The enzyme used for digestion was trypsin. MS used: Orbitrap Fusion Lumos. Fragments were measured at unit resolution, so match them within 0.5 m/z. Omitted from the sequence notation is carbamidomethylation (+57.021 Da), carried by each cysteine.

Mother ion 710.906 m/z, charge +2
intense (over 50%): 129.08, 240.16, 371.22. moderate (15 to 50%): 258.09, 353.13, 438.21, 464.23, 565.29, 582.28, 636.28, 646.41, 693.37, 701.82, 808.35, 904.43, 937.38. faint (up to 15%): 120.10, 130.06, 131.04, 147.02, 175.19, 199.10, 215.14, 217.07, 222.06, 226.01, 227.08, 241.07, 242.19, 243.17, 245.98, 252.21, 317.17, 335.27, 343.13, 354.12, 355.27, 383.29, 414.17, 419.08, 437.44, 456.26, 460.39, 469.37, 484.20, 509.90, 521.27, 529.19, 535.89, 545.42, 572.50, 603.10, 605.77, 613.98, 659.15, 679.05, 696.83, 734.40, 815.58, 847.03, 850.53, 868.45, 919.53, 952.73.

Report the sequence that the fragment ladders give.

With a charge of 2+, the precursor at m/z 710.906 amounts to 1419.797 Da as a neutral molecule.

With water plus a proton (19.018) as the starting point, the y ladder from the C-terminus reads:
y1 147.02: +128.00 = K/Q
y3 317.17: +170.15 = a gap that fits A + V, or G + L/I (order open)
y4 464.23: +147.06 = F
y5 565.29: +101.06 = T
y6 693.37: +128.08 = K/Q
y7 808.35: +114.98 = D
y8 937.38: +129.03 = E
Subtract the last y ion from the whole peptide (MH+): 483.42 = residues not identified by this step

b series from the N-terminal end, starting value H+ (1.007):
b2 258.09: +257.08 = a gap that fits A + W, or C(+57.02) + P, or E + K/Q, or R + T (order open)
b3 371.22: +113.13 = L/I
b4 484.20: +112.98 = L/I

Reading, N- to C-terminus: {257.08}LLED(K/Q)TF{170.15}(K/Q) (unresolved stretches are given as masses). Any L could be I.

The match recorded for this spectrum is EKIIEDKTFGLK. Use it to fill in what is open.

EK accounts for the 257.08 gap (calc. 257.138).
GL accounts for the 170.15 gap (calc. 170.106).
Peptide mass: 1419.797 Da (calculated).

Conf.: 99%
Annotated peaks:
- F immonium, 120.10
- y1-H2O+, 129.08
- y1+, 147.02
- b2-H2O+, 240.16
- y2-H2O+, 242.19
- b2+, 258.09
- y3+, 317.17
- a3+, 343.13
- b3-H2O+, 353.13
- b3+, 371.22
- a4+, 456.26
- y8-H2O++, 460.39
- y4+, 464.23
- b4+, 484.20
- y5+, 565.29
- y10++, 582.28
- y11++, 646.41
- y6+, 693.37
- precursor-H2O++, 701.82
- y7+, 808.35
- y8+, 937.38